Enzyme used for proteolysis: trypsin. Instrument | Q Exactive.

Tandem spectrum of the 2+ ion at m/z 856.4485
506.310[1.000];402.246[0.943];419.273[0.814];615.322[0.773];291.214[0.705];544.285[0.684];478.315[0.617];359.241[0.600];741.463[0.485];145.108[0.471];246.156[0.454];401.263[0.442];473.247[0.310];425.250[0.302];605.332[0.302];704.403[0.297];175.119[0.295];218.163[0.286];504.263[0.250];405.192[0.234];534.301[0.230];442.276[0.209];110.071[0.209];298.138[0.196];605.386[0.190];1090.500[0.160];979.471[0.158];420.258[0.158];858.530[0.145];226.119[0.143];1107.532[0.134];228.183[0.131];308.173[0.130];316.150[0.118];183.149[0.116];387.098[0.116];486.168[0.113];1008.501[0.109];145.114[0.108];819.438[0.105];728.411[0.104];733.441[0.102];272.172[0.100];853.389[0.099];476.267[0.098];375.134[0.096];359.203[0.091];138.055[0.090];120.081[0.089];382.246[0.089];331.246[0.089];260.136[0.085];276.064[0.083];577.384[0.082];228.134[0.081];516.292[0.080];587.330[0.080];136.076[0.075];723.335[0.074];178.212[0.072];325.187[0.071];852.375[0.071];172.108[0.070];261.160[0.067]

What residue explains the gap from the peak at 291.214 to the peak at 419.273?
The gap is 128.059, which matches glutamine (Q), residue mass 128.059.

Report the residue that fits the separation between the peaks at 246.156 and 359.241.
Peak-to-peak difference 113.085; matches leucine or isoleucine (L/I), residue mass 113.084.

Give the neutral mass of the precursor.
Computed: 1710.882 Da. Method: (m/z − 1.00728) × 2.

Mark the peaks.
* 291.214 = y1
* 419.273 = y2
* 534.301 = y3
* 605.332 = y4
* 704.403 = y5
* 819.438 = y6
* 979.471 = y7
* 1107.532 = y8
* 246.156 = b1
* 359.241 = b2
* 506.310 = b3
* 605.386 = b4
* 733.441 = b5
* 1008.501 = b7
* 401.263 = y2-H2O
* 402.246 = y2-NH3
* 516.292 = y3-H2O
* 587.330 = y4-H2O
* 1090.500 = y8-NH3
* 218.163 = a1
* 331.246 = a2
* 478.315 = a3
* 577.384 = a4
* 228.134 = internal VQ
* 261.160 = internal LF
* 276.064 = internal C[Carbamidomethyl]D
* 375.134 = internal C[Carbamidomethyl]DV
* 120.081 = imm. F
* 145.108 = tag ion

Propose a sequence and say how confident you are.
[iTRAQ4plex]-TLFVQC[Carbamidomethyl]DVADQK[iTRAQ4plex]
Chance of being right: 0.99

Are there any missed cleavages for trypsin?
Count: 0.

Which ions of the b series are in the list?
b1, b2, b3, b4, b5 and b7.